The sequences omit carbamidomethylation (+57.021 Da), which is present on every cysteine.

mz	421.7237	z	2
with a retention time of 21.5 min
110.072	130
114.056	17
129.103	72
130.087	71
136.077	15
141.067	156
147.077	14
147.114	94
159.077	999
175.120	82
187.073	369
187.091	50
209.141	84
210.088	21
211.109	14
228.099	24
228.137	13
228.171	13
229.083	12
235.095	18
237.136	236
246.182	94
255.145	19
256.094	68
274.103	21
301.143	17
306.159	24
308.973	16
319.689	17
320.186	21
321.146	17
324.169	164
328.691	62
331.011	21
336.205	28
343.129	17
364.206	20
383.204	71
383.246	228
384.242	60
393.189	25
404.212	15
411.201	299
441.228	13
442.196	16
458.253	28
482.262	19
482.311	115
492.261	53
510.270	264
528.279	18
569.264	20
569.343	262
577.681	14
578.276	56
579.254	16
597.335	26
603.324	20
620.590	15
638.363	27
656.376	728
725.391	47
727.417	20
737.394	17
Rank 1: DASSVHVK
Confidence: 0.99
Not ruled out: nothing close
Theoretical neutral mass: 841.4294 Da
Matched intensity: 76%
Source protein: Propionyl-CoA carboxylase alpha chain, mitochondrial (PCCA, P05165)
Location: 97-104
Organism: Homo sapiens
Observed mass: 841.433 Da
Order taken from the database: none
Fragment ions:
m/z 110.072: immonium H
m/z 129.103: y1-H2O
m/z 130.087: y1-NH3
m/z 147.114: y1
m/z 159.077: a2
m/z 187.073: b2
m/z 209.141: int VH-CO
m/z 228.171: y2-H2O
m/z 237.136: int VH
m/z 246.182: y2
m/z 256.094: b3-H2O
m/z 274.103: b3
m/z 306.159: int SVH-H2O
m/z 319.689: y6-H2O(2+)
m/z 324.169: int SVH
m/z 328.691: y6(2+)
m/z 336.205: int VHV
m/z 343.129: b4-H2O
m/z 364.206: y7(2+)
m/z 383.246: y3
m/z 411.201: int SSVH
m/z 442.196: b5-H2O
m/z 482.311: y4
m/z 569.343: y5
m/z 579.254: b6-H2O
m/z 638.363: y6-H2O
m/z 656.376: y6
m/z 727.417: y7

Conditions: Sample source (organism): Homo sapiens. The peptide ions were fragmented by HCD.